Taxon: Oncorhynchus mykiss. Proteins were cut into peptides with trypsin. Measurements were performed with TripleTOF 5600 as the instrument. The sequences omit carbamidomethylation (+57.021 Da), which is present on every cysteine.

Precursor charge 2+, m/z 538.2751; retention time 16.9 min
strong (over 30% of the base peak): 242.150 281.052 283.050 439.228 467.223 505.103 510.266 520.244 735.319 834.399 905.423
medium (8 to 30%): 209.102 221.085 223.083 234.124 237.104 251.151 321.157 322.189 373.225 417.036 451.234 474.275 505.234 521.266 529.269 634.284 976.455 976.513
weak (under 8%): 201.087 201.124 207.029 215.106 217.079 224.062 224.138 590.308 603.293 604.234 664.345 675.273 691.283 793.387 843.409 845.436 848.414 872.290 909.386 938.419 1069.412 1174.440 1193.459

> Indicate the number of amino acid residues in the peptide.
The peptide is 10 residues long.

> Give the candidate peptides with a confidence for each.
1. VAAVTESNER, 99%

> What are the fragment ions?
y6	735.32
y8	905.42
y7	834.40
b3	242.15
y4	505.23
y9	976.46
y5	634.28
prec-H2O^2+	529.27
b3-H2O	224.14

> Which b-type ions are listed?
b3.

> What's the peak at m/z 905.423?
At m/z 905.423: y8, corresponding to the last 8 residues (AVTESNER), charge 1+.

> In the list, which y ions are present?
y4, y5, y6, y7, y8 and y9.

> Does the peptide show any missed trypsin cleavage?
None were missed.